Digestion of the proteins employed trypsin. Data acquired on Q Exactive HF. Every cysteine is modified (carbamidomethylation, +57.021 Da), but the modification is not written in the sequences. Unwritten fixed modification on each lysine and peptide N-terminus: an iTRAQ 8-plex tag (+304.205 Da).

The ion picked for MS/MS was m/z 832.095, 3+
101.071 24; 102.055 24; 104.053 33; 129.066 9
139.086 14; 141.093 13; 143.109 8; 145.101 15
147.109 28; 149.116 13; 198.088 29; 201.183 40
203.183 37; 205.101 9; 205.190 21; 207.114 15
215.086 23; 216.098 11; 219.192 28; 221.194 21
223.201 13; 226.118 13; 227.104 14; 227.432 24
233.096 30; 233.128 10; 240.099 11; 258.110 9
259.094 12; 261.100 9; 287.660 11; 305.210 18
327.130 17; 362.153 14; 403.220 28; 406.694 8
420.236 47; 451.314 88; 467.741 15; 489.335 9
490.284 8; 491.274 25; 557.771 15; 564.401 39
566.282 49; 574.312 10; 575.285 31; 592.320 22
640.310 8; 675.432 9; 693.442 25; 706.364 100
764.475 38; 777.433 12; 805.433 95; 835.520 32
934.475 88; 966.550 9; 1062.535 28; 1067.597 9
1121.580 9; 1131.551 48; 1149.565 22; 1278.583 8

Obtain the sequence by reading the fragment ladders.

The precursor m/z of 832.095 at charge 3+ translates to a neutral mass of 2493.263 Da.

Stepping through the y ions from the C-terminus, beginning from water plus a proton (19.018):
y1 451.314: +432.296 = K(+304.21)
y2 564.401: +113.087 = L/I
y3 693.442: +129.041 = E
y4 764.475: +71.033 = A
y5 835.520: +71.045 = A
y6 966.550: +131.030 = M
y7 1067.597: +101.047 = T
Going from the last y ion to the whole peptide (MH+): 1426.67 = a gap, left open

b ladder, read from the N-terminal end, beginning with a proton (1.007):
b1 420.236: +419.229 = maybe D, after taking off the terminal +304.21
b2 491.274: +71.038 = A
b3 592.320: +101.046 = T
b4 706.364: +114.044 = N
b5 805.433: +99.069 = V
b6 934.475: +129.042 = E
b7 1062.535: +128.060 = Q
b8 1149.565: +87.030 = S

Given the precursor mass, the b ion at 1149.565 and the y ion at 1067.597 break bonds that are 278.12 apart: a gap that may be F + M (this step gives no order)

Partial sequence: <419.229>ATNVEQS<278.12>TMAAELK. Read L as L or I.

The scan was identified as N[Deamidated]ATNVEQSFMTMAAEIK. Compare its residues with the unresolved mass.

[iTRAQ8plex]-N[Deamidated] weighs 419.232, for the gap of 419.229.
FM weighs 278.109, for the gap of 278.12.
Calculated mass 2493.270 Da; observed 2493.263 Da.

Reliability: 99%
Peak identities:
imm. Q 101.071
imm. E 102.055
imm. M 104.053
int. TN-H2O 198.088
int. MT-CO 205.101
int. MT-H2O 215.086
int. TN 216.098
int. MT 233.096
int. EQ-H2O 240.099
int. EQ 258.110
intact tag 305.210
b1 420.236
y1 451.314
b2 491.274
y2 564.401
b3-H2O 574.312
b3 592.320
y3-H2O 675.432
y3 693.442
b4 706.364
y4 764.475
a5 777.433
b5 805.433
y5 835.520
b6 934.475
y6 966.550
b7 1062.535
y7 1067.597
b8-H2O 1131.551
b8 1149.565